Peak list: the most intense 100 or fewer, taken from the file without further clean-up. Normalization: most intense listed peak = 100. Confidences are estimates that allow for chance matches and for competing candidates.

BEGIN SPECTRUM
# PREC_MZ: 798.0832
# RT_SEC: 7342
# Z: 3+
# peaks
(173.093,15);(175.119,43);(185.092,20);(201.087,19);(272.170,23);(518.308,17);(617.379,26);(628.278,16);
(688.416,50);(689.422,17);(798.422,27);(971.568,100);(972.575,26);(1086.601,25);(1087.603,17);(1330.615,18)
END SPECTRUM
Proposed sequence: EGPSFGAVFTAEIDPSVAVFVPR
Reliability: very likely
Not ruled out: none found
Modified residues: none | Error: +7.0 ppm | Intensity explained: 90% | Neutral mass: 2391.228 Da | Order not shown by the fragments: E1-I13, P15-V17, F20-V21
Peaks accounted for: y1 = 175.119, y2 = 272.170, y4 = 518.308, y5 = 617.379, y6 = 688.416, y9 = 971.568, y10 = 1086.601, b7-H2O = 628.278, internal TA = 173.093, internal PS = 185.092, internal AE = 201.087, y6 M+1 = 689.422, y9 M+1 = 972.575, y10 M+1 = 1087.603

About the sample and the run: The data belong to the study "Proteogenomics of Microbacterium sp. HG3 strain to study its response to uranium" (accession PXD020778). Sample: Microbacterium sp. Cleaved with trypsin. Acquisition instrument: Q Exactive HF.